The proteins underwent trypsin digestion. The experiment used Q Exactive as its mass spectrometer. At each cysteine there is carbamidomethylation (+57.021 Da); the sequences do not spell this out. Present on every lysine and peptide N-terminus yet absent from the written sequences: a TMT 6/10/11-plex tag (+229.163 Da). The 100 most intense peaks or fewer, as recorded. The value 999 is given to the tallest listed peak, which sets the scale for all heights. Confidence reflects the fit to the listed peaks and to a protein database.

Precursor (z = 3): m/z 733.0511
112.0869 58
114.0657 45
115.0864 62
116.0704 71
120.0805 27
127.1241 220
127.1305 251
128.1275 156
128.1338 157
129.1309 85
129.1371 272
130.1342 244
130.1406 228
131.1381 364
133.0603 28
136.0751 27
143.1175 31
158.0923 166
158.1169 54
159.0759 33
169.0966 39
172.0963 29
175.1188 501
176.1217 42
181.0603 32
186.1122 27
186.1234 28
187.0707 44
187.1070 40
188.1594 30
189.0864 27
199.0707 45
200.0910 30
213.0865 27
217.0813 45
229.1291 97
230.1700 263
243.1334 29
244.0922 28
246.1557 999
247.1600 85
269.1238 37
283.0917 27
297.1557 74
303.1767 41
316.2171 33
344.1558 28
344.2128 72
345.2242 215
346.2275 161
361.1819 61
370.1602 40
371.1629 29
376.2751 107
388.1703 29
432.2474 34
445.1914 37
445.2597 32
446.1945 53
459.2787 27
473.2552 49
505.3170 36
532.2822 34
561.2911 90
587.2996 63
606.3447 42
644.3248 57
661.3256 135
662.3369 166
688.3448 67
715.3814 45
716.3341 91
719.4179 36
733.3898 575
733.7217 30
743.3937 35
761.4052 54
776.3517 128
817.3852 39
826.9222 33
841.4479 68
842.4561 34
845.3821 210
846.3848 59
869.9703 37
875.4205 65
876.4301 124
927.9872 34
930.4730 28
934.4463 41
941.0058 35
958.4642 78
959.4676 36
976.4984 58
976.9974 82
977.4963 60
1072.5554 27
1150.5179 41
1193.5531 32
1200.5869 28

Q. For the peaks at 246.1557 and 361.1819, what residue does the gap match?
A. The interval measures 115.0262 and matches asparagine (N) with deamidation, residue mass 115.0269.

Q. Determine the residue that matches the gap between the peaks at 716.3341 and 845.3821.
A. The residue matching the gap of 129.0480 is glutamate (E), residue mass 129.0426.

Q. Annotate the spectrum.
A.
175.1188 → y1 +R
246.1557 → y2 +A
361.1819 → y3 +N(deam)
841.4479 → y8
344.2128 → b1 +N
473.2552 → b2 +E
587.2996 → b3 +N
716.3341 → b4 +E
845.3821 → b5 +E
958.4642 → b6 +I
1200.5869 → b8 +LE
826.9222 → b12++
976.4984 → b15++ +LAN(deam)
158.0923 → y1-NH3
229.1291 → y2-NH3
344.1558 → y3-NH3
316.2171 → a1
445.2597 → a2
688.3448 → a4
817.3852 → a5
930.4730 → a6
159.0759 → int(AN(deam)-CO)
169.0966 → int(PA)
187.0707 → int(AN(deam))
243.1334 → int(EI)
244.0922 → int(EN)
297.1557 → int(PAQ)
112.0869 → R-NH3 immonium
230.1700 → intact tag
127.1241 → reporter ion
127.1305 → reporter ion
128.1275 → reporter ion
128.1338 → reporter ion
129.1309 → reporter ion
129.1371 → reporter ion
130.1342 → reporter ion
130.1406 → reporter ion
131.1381 → reporter ion
176.1217 → y1 isotope
247.1600 → y2 isotope
842.4561 → y8 isotope
846.3848 → b5 isotope
959.4676 → b6 isotope
976.9974 → b15++ isotope
977.4963 → b15++ 2nd isotope

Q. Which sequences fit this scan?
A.
#1 NENEEILERPAQLAN(deam)AR - secure

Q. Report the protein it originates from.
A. LIM domain and actin-binding protein 1 (LIMA1, Q9UHB6), residues 469 to 485.

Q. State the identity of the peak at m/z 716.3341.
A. Assignment for m/z 716.3341: b4, i.e. the first 4 residues (NENE), charge 1+.

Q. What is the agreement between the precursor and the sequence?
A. Against the calculated m/z of 733.0519, the error is -1.0 ppm.

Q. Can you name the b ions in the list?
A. b1, b2, b3, b4, b5, b6, b8, b12 and b15.